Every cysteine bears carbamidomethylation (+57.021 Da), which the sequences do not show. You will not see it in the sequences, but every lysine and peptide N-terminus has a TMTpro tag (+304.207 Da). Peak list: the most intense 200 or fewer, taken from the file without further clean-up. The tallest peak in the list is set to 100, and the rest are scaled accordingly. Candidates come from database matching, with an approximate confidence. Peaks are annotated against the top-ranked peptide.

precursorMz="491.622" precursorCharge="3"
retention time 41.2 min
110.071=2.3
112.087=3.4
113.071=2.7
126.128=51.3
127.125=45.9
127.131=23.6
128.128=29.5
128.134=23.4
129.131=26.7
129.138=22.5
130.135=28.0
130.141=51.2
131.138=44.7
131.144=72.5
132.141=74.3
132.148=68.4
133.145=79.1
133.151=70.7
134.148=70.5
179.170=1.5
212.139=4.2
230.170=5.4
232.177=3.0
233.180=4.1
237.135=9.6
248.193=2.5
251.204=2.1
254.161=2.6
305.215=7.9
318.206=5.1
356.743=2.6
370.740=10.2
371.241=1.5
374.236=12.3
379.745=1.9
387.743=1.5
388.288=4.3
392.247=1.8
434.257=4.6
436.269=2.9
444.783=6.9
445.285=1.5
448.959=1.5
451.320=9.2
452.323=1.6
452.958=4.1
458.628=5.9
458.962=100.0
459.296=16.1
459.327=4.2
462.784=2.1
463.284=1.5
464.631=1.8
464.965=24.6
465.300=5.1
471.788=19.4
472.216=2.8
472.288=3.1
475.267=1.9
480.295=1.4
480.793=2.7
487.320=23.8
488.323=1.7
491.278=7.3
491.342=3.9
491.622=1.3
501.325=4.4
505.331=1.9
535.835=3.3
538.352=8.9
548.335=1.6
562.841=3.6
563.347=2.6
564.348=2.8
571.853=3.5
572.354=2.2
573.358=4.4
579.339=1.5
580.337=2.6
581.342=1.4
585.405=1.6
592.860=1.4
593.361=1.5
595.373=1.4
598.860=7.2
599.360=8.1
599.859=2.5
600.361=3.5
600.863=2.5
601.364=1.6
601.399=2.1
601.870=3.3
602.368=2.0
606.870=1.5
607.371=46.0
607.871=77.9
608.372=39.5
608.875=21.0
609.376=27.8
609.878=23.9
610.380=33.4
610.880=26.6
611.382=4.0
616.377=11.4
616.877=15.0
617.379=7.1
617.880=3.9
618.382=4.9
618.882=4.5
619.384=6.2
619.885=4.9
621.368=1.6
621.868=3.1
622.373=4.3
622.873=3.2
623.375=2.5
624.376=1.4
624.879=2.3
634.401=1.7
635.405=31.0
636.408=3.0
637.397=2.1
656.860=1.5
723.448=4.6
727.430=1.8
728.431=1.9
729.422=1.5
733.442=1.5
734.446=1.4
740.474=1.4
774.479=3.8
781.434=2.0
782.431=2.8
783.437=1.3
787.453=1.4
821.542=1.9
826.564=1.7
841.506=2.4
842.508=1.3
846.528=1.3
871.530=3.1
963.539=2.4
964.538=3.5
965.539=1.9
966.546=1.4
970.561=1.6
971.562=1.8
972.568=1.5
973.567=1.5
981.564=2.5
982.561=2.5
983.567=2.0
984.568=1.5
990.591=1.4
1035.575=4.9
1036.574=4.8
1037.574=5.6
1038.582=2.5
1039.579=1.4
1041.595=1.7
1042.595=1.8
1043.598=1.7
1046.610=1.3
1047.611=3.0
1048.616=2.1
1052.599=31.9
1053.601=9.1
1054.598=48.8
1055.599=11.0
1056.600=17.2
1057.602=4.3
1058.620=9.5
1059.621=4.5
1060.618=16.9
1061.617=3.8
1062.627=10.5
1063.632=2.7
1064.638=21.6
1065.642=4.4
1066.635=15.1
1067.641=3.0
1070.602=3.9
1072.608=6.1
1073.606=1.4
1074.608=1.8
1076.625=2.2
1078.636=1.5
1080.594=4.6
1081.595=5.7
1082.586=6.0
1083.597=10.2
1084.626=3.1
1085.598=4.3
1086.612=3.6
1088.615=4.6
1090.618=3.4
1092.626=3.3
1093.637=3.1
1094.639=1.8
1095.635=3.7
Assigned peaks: 112.087 imm R-NH3; 126.128 reporter ion; 127.125 reporter ion; 127.131 reporter ion; 128.128 reporter ion; 128.134 reporter ion; 129.131 reporter ion; 129.138 reporter ion; 130.135 reporter ion; 130.141 reporter ion; 131.138 reporter ion; 131.144 reporter ion; 132.141 reporter ion; 132.148 reporter ion; 133.145 reporter ion; 133.151 reporter ion; 134.148 reporter ion; 305.215 cleaved tag; 318.206 y3++; 370.740 b4-H3PO4++; 371.241 b4-H3PO4++ iso1; 387.743 y4-NH3++; 436.269 y5-NH3++; 444.783 y5++; 445.285 y5++ iso1; 451.320 y1; 452.323 y1 iso1; 458.962 parent-H3PO4+++; 459.296 parent-H3PO4+++ iso1; 462.784 b6-H3PO4++; 463.284 b6-H3PO4++ iso1; 472.216 b1; 487.320 b2-H3PO4; 488.323 b2-H3PO4 iso1; 491.622 parent+++; 501.325 y6++; 538.352 y2; 635.405 y3; 636.408 y3 iso1; 740.474 b4-H3PO4; 774.479 y4-NH3; 871.530 y5-NH3
Suggested sequence: S(+79.97)LPRPSK [moderate] / S(+79.97)IPRPSK [very weak]
Mass alone cannot separate the I and L versions.

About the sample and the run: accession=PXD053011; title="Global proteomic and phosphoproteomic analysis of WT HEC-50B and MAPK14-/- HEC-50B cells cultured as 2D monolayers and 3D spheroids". The sample was taken from Homo sapiens. Sample details: strain: HEC-50B; material: cells; time: 12 days culture; extract: phosphopeptides (Fe-NTA enrichment); mixed conditions: wild type and MAPK14 knockout, 2D monolayer and 3D spheroid; fraction: 3. The digestion used trypsin. Instrument = Orbitrap Exploris 480; fragmentation = HCD.